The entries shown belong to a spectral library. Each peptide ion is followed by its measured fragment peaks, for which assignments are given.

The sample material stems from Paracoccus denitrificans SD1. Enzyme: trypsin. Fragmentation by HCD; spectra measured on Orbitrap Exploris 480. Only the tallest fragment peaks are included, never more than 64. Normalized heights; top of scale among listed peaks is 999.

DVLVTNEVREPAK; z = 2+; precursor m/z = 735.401
115.9510 -> I=44
116.0614 -> I=13
126.9585 -> I=24
129.1020 -> I=61 y1-H2O
130.0866 -> I=75 y1-NH3
147.1129 -> I=156 y1
147.1240 -> I=11
169.0973 -> I=13 int(PA)
185.1651 -> I=111 int(VL-CO)
187.1077 -> I=376 a2
201.1229 -> I=43 y2-NH3
213.1596 -> I=79 int(VL)
215.1026 -> I=829 b2
218.1505 -> I=24 y2
283.1646 -> I=74
300.1916 -> I=33 a3
314.2080 -> I=31 int(LVT)
315.2024 -> I=212 y3
316.1510 -> I=10
328.1865 -> I=935 b3
399.2613 -> I=35 a4
426.2351 -> I=37 y4-H2O
427.2549 -> I=159 b4
429.2354 -> I=23
444.2494 -> I=21 y4
471.7535 -> I=24 y8++
510.2962 -> I=13 b5-H2O
513.7720 -> I=26
522.2776 -> I=176 y9++
528.3007 -> I=58 b5
571.8113 -> I=241 y10++
571.8996 -> I=11
600.3469 -> I=124 y5
619.3478 -> I=29 y11-H2O++
619.8447 -> I=41 y11-NH3++
628.3538 -> I=363 y11++
677.8893 -> I=82 y12++
683.3723 -> I=13
699.4138 -> I=169 y6
726.3979 -> I=73 parent-H2O++
726.8907 -> I=116 parent-NH3++
729.3524 -> I=12
771.3820 -> I=36 b7
828.4553 -> I=117 y7
897.4454 -> I=25
915.4456 -> I=52
925.4841 -> I=41
942.5014 -> I=314 y8
999.5209 -> I=11
1014.5276 -> I=20
1025.5406 -> I=66 y9-H2O
1026.5363 -> I=136
1043.5471 -> I=999 y9
1109.5913 -> I=13
1124.5935 -> I=23
1125.5931 -> I=48 y10-NH3
1127.6017 -> I=39 a10
1142.6169 -> I=423 y10
1155.5988 -> I=140 b10
1238.6708 -> I=13 y11-NH3
1255.7032 -> I=122 y11
1323.6874 -> I=69 b12
1324.7070 -> I=50
1341.6954 -> I=29
P(correct): 0.99

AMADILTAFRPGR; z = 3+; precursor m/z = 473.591
104.0532 -> I=73 immonium M
110.0714 -> I=10
120.0810 -> I=26 immonium F
127.0868 -> I=657 int(PG-CO)
129.1022 -> I=10
155.0812 -> I=21 int(PG)
175.0900 -> I=487 a2
175.1180 -> I=59 y1
186.0584 -> I=22
187.0715 -> I=22 int(AD)
199.1808 -> I=26
201.1232 -> I=35 int(DI-CO)
203.0849 -> I=202 b2
229.1180 -> I=26 int(DI)
274.1221 -> I=21 b3
300.1551 -> I=69 int(ADI)
318.1120 -> I=24 int(MAD)
329.1939 -> I=67 y3
352.2036 -> I=23 y6++
402.7262 -> I=77 y7++
459.2694 -> I=206 y8++
515.8116 -> I=378 y9++
573.3252 -> I=302 y10++
599.8320 -> I=20 y11-H2O++
608.8431 -> I=999 y11++
613.8320 -> I=11
615.3331 -> I=34 y5-NH3
652.8508 -> I=23
653.3507 -> I=24
674.3636 -> I=72 y12++
686.3704 -> I=30 y6-NH3
703.3988 -> I=12 y6
787.4224 -> I=54 y7-NH3
804.4437 -> I=47 y7
805.4584 -> I=11
888.4908 -> I=12
900.5017 -> I=38 y8-NH3
P(correct): 0.99

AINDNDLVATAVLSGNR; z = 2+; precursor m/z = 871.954
120.0807 -> I=29
143.1180 -> I=96 int(VA-CO)
147.1127 -> I=23
157.1335 -> I=187 a2
171.1125 -> I=50 int(VA)
175.1191 -> I=66 y1
185.1284 -> I=134 b2
187.1442 -> I=24
230.0771 -> I=75 int(ND)
244.1654 -> I=80
299.1707 -> I=66 b3
343.1610 -> I=46 int(IND)
344.1198 -> I=38 int(NDN)
346.1821 -> I=82 y3
407.2309 -> I=52
414.1949 -> I=50 b4
433.2155 -> I=191 y4
442.1196 -> I=51
442.2296 -> I=28 int(NDLV)
459.1461 -> I=142 int(NDND)
545.2662 -> I=26
546.2994 -> I=220 y5
555.2057 -> I=39
572.2285 -> I=64
574.2900 -> I=30
598.2480 -> I=27
608.2342 -> I=30
609.2124 -> I=55
625.2605 -> I=26 b6-H2O
626.2402 -> I=134 b6-NH3
643.2657 -> I=101 b6
645.3677 -> I=145 y6
671.2951 -> I=23
711.3284 -> I=45
716.4056 -> I=215 y7
725.3135 -> I=55
728.3569 -> I=26 a7
739.3259 -> I=76 b7-NH3
742.3338 -> I=38
756.3577 -> I=47 b7
788.4641 -> I=33
810.3883 -> I=27
817.4524 -> I=340 y8
838.3975 -> I=36 b8-NH3
839.9058 -> I=30
855.4197 -> I=35 b8
888.4894 -> I=999 y9
932.5191 -> I=90
969.5443 -> I=32 y10-H2O
985.4840 -> I=42
987.5578 -> I=595 y10
1003.5573 -> I=52
1009.5092 -> I=24
1026.5179 -> I=25
1027.5192 -> I=34
1074.5881 -> I=44
1098.5555 -> I=28
1100.6415 -> I=243 y11
1145.6237 -> I=49
1215.6700 -> I=152 y12
1329.7180 -> I=106 y13
1444.7415 -> I=110 y14
1558.7822 -> I=88 y15
1572.6913 -> I=42
P(correct): 0.99

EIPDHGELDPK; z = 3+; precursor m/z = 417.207
87.1004 -> I=15
88.0398 -> I=21 immonium D
97.3628 -> I=21
101.0714 -> I=15
101.1078 -> I=40 immonium K
102.0555 -> I=48 a1
110.0716 -> I=88 immonium H
129.0660 -> I=134
129.1023 -> I=147 y1-H2O
130.0863 -> I=27 y1-NH3
136.0758 -> I=145
147.1128 -> I=155 y1
170.1173 -> I=24
175.1186 -> I=39
193.0973 -> I=15
195.0754 -> I=14
197.1285 -> I=416
213.0873 -> I=14 int(PD)
215.1391 -> I=445 a2
225.1231 -> I=49 b2-H2O
226.1549 -> I=146 y2-H2O
227.1390 -> I=19 y2-NH3
229.1176 -> I=24 int(LD)
243.1349 -> I=35 b2
244.1655 -> I=999 y2
253.0934 -> I=21 int(DH)
254.1503 -> I=15
254.6109 -> I=19
268.6084 -> I=37
292.1285 -> I=27
311.1526 -> I=45
324.1312 -> I=14 int(HGE)
325.1513 -> I=29 b6++
338.1080 -> I=25
350.1450 -> I=53 int(PDH)
358.1803 -> I=25
360.1984 -> I=81
373.6593 -> I=25
382.6637 -> I=234
385.2573 -> I=25
398.2038 -> I=14 y7++
407.1658 -> I=16 int(PDHG)
412.2303 -> I=19
455.7176 -> I=19 y8++
467.7498 -> I=16
472.2875 -> I=81
473.2838 -> I=58
504.2437 -> I=50 y9++
508.2143 -> I=21
536.2100 -> I=100 int(PDHGE)
543.3248 -> I=97
552.2411 -> I=105
649.2939 -> I=39 b6
651.2377 -> I=21
658.3388 -> I=23 y6
661.3031 -> I=32
667.2700 -> I=39
677.2545 -> I=15
686.3903 -> I=20
706.3865 -> I=20
746.3107 -> I=59
760.3497 -> I=20
763.4078 -> I=28
764.3206 -> I=319
P(correct): 0.99

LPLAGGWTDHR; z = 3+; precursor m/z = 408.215
86.0970 -> I=999 immonium L/I
102.0555 -> I=85
110.0715 -> I=37 immonium H
120.0809 -> I=37
129.0660 -> I=177 int(AG)
129.1023 -> I=90
130.0652 -> I=182
130.0862 -> I=90
136.0755 -> I=41
143.1179 -> I=116
147.0763 -> I=50
147.1128 -> I=239
156.5925 -> I=53 y2++
157.1336 -> I=131 int(LA-CO)
159.0917 -> I=178 immonium W
171.1128 -> I=85
171.1495 -> I=45
175.1190 -> I=128 y1
183.1492 -> I=521 a2
185.1285 -> I=123 int(LA)
187.0866 -> I=30
201.1232 -> I=34
211.1440 -> I=244 b2
212.1031 -> I=75
215.1386 -> I=34
240.0977 -> I=300
243.1339 -> I=38
251.1028 -> I=87
258.1081 -> I=37
260.1964 -> I=176
264.6301 -> I=78 y4++
270.1804 -> I=55
277.6576 -> I=87
282.1809 -> I=74 int(PLA)
298.2124 -> I=79
312.1776 -> I=454 y2
325.1870 -> I=90
331.2338 -> I=410
344.1708 -> I=34
349.1556 -> I=37 y5-NH3++
353.1817 -> I=216
357.6713 -> I=39 y5++
370.5207 -> I=358 y10+++
386.1790 -> I=61 y6++
396.2228 -> I=30 int(PLAGG)
414.6905 -> I=209 y7++
427.2043 -> I=110 y3
444.3177 -> I=220
446.2726 -> I=106
450.2092 -> I=318 y8++
466.2650 -> I=33
506.7509 -> I=130 y9++
528.2506 -> I=173 y4
545.3407 -> I=151
554.3114 -> I=30
555.2761 -> I=50 y10++
557.4014 -> I=237
644.4062 -> I=63
668.4357 -> I=42
714.3289 -> I=37 y5
771.3566 -> I=48 y6
828.3740 -> I=198 y7
899.4125 -> I=177 y8
1012.4969 -> I=47 y9
P(correct): 0.99